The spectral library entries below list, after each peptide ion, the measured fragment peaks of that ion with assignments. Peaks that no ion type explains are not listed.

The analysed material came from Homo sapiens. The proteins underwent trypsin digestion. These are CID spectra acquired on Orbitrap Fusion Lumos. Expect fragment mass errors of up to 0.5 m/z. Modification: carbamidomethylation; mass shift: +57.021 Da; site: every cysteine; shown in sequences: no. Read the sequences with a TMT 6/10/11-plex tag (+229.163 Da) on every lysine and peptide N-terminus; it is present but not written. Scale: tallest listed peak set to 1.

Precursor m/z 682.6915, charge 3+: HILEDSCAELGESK
BEGIN PEAKS
376.2, 0.39 y1
377.2, 0.07 y1 13C
463.3, 0.62 y2
464.3, 0.17 y2 13C
480.3, 0.03 b2
578.3, 0.06 b8^2
592.4, 0.34 y3
631.3, 0.09 y4-H2O
642.8, 0.61 b9^2
649.4, 1.00 y4
650.4, 0.51 y4 13C
699.3, 0.27 b10^2
722.4, 0.04 b4
727.8, 0.16 b11^2 or y11^2
762.4, 0.18 y5
792.3, 0.21 b12^2
835.8, 0.11 b13^2
837.5, 0.07 b5
838.5, 0.04 b5 13C
891.5, 0.06 y6
892.5, 0.04 y6 13C
962.5, 0.03 y7
1084.5, 0.02 b7
1155.6, 0.03 b8
END PEAKS
Reliability: 0.99

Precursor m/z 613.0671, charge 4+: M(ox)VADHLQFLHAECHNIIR
BEGIN PEAKS
400.3, 0.88 b5^2
515.4, 0.35 y4
575.5, 0.46 y9^2
632.0, 0.24 y10^2
662.4, 0.53 b4
663.3, 0.20 b4 13C
705.7, 0.98 y11^2
812.4, 0.27 y6
826.3, 1.00 y13^2
END PEAKS
Reliability: 0.99